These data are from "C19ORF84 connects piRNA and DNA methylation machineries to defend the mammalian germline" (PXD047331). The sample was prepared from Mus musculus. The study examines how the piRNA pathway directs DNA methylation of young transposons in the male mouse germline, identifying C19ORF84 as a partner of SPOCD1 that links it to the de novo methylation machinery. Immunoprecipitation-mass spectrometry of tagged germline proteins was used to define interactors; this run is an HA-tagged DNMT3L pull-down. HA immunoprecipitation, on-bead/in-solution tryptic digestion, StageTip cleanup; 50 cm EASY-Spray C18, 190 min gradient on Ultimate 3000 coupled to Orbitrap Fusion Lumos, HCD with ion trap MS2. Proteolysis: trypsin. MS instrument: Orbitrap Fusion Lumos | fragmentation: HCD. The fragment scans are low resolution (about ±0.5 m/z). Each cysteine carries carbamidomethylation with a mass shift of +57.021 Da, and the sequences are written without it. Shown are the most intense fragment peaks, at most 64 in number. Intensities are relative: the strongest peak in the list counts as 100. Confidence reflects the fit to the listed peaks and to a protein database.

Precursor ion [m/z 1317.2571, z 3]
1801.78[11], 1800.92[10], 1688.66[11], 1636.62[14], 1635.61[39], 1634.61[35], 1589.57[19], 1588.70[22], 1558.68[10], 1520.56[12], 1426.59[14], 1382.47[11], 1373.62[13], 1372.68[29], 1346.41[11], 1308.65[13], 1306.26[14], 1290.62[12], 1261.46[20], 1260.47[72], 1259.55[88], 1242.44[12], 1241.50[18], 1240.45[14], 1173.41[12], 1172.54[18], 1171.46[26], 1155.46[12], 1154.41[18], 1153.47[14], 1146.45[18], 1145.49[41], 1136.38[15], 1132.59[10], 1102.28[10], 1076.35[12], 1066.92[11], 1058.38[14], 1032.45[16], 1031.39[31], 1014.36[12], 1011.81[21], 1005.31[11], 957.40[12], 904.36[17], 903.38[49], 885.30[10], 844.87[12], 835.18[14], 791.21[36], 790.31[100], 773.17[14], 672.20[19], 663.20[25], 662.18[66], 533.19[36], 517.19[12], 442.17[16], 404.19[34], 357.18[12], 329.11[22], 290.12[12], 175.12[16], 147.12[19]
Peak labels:
- 790.31: y6
- 1259.55: y10
- 1260.47: y10 isotope
- 662.18: y5
- 903.38: y7
- 1145.49: y9
- 1635.61: b28-H2O 2+
- 791.21: y6 isotope
- 533.19: y4
- 1634.61: y13
- 404.19: y3
- 1031.39: y8
- 1372.68: y11
- 1171.46: b11
- 663.20: y5 isotope
- 329.11: b3
- 1011.81: y16 2+
- 1172.54: b11 isotope
- 1146.45: y9 isotope
- 1154.41: b11-NH3
- 1241.50: b12-NH3 or y10-H2O
- 904.36: y7 isotope
- 175.12: y1
- 442.17: b4
- 1032.45: y8 isotope
- 1426.59: b13-H2O
- 1058.38: b10
- 1240.45: b12-H2O
- 1153.47: b11-H2O
- 1373.62: y11 isotope
- 957.40: b9
- 290.12: y2
- 1014.36: y8-NH3
- 1155.46: b11-NH3 isotope
- 1801.78: b16 isotope
- 1346.41: b23 2+ or y21 2+
- 1066.92: y17-NH3 2+ or y17-H2O 2+
- 1558.68: b14
- 885.30: y7-H2O
- 1102.28: b19 2+
- 1800.92: b16
Top hit: QEALSQGQDTLSWNEIQNCIDM(+15.99)INNQIQEENDR (prob. 0.99)
Modifications: oxidation on M22 | Formula: C160H253N49O64S2 | Theoretical neutral mass: 3948.7490 Da | Mass error: +0.1 ppm | Explained intensity: 77% | Bond coverage: 21 of 32 | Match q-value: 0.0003 | Observed mass: 3948.749 Da | Stretches of unproven order: Q1-A3, S5-D9, S12-N14, E15-I16, N18-C19, D21-M22